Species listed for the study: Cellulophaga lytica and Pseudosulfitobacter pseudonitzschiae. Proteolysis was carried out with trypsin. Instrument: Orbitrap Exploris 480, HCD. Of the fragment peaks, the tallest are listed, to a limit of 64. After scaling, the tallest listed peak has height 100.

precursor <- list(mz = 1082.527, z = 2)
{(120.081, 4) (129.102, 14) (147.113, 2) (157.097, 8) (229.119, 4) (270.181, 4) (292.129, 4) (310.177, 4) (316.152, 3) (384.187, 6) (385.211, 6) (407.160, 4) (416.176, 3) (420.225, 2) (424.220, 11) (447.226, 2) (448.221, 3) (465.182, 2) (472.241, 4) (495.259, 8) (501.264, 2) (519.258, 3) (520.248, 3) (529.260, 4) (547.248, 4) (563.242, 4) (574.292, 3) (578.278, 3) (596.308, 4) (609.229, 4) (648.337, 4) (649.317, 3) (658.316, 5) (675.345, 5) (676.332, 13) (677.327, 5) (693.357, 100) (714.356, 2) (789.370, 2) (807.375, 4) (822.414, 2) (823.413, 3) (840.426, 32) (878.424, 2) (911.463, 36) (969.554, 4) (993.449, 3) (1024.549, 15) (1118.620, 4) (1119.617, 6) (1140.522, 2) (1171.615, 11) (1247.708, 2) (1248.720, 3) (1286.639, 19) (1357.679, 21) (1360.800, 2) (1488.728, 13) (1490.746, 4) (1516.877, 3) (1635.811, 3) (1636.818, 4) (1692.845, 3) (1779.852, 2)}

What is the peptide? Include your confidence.
GVLN[Deamidated]SGFMADFIAFPTANYK
Confidence: very strong, 99%

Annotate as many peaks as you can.
  147.113 y1
  310.177 y2
  424.220 y3
  495.259 y4
  596.308 y5
  693.357 y6
  840.426 y7
  911.463 y8
  1024.549 y9
  1171.615 y10
  1286.639 y11
  1357.679 y12
  1488.728 y13
  1635.811 y14
  1779.852 y16
  157.097 b2
  270.181 b3
  385.211 b4
  472.241 b5
  529.260 b6
  676.332 b7
  807.375 b8
  878.424 b9
  993.449 b10
  1140.522 b11
  675.345 y6-18
  822.414 y7-18
  823.413 y7-17
  658.316 b7-18
  789.370 b8-18
  129.102 a2
  648.337 a7
  229.119 LN[Deamidated] internal
  292.129 SGF internal
  316.152 LN[Deamidated]S internal
  384.187 PTAN internal
  407.160 N[Deamidated]SGF internal
  447.226 ADFI internal
  465.182 FMAD internal
  547.248 PTANY internal
  120.081 imm. F
  1636.818 y14 isotope

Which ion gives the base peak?
You are looking at y6 at m/z 693.357, which corresponds to the last 6 residues (PTANYK), charge 1+.